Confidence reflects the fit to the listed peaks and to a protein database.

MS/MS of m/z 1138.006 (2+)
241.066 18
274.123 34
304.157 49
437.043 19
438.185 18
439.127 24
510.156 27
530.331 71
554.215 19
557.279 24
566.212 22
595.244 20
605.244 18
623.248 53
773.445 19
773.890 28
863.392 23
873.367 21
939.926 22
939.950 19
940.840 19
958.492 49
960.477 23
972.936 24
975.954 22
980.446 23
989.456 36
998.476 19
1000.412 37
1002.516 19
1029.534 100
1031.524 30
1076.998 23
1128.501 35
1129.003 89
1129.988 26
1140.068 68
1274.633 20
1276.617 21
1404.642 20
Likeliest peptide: LC(cam)YDAFTENMAGENQLLER as its M+1 isotope
Probability correct: 0.60
Next best: LC(cam)YDAFTEN(deam)MAGENQLLER (0.10)
Neutral mass: 2273.997 Da (M+1 peak)
Assigned peaks for the first candidate: 274.123 b2, 304.157 y2, 439.127 int. C(cam)YD, 530.331 y4, 605.244 b5-H2O, 623.248 b5, 958.492 y8, 1000.412 b8, 1029.534 y9, 1128.501 parent-H2O²⁺, 1129.003 parent-NH3²⁺, 1274.633 y11

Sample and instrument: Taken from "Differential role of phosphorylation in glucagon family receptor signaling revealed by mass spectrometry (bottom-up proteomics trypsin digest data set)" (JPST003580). Taxonomy: Homo sapiens. Conditions of this sample: strain: FreeStyle 293-F; material: cells; treatment: vehicle (DMSO); time: 10 min. Protease used: trypsin.